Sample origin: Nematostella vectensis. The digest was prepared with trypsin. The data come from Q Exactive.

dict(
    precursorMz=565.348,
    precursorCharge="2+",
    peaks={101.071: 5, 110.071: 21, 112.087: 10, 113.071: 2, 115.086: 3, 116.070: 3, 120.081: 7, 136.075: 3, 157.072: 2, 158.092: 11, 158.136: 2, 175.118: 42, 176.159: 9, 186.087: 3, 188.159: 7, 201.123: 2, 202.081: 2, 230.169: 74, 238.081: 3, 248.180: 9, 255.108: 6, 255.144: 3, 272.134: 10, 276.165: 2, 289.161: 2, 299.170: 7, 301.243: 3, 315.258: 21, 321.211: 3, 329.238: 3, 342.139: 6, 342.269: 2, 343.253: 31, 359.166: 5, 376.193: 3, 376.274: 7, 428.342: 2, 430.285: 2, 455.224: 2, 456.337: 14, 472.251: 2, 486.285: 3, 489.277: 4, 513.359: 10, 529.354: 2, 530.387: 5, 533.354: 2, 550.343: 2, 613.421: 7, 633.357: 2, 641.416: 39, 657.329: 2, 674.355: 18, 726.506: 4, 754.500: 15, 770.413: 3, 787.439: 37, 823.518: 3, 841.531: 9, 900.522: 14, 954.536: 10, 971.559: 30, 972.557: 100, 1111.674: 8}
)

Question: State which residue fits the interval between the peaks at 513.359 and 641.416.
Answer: The residue mass of glutamine (Q) is 128.059, which matches the gap of 128.057.

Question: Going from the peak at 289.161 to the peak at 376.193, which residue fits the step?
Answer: The separation is 87.032, consistent with serine (S) at residue mass 87.032.

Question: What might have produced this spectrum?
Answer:
  [TMT6plex]-ILGQLSNR, 99%

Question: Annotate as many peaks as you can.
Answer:
m/z 101.071: immonium Q
m/z 112.087: immonium R-NH3
m/z 158.092: y1-NH3
m/z 175.118: y1
m/z 186.087: int. GQ
m/z 201.123: int. LS
m/z 202.081: int. SN
m/z 230.169: whole tag
m/z 272.134: y2-NH3
m/z 289.161: y2
m/z 299.170: int. LGQ
m/z 315.258: a1
m/z 343.253: b1
m/z 359.166: y3-NH3
m/z 376.193: y3
m/z 428.342: a2
m/z 456.337: b2
m/z 472.251: y4-NH3
m/z 489.277: y4
m/z 513.359: b3
m/z 613.421: a4
m/z 641.416: b4
m/z 657.329: y6-NH3
m/z 674.355: y6
m/z 726.506: a5
m/z 754.500: b5
m/z 770.413: y7-NH3
m/z 787.439: y7
m/z 823.518: b6-H2O
m/z 841.531: b6

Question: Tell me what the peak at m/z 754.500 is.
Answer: Assignment for m/z 754.500: b5, i.e. the first 5 residues (ILGQL), charge 1+.

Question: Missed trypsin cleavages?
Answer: The peptide contains none.

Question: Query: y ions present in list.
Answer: y1, y2, y3, y4, y6 and y7.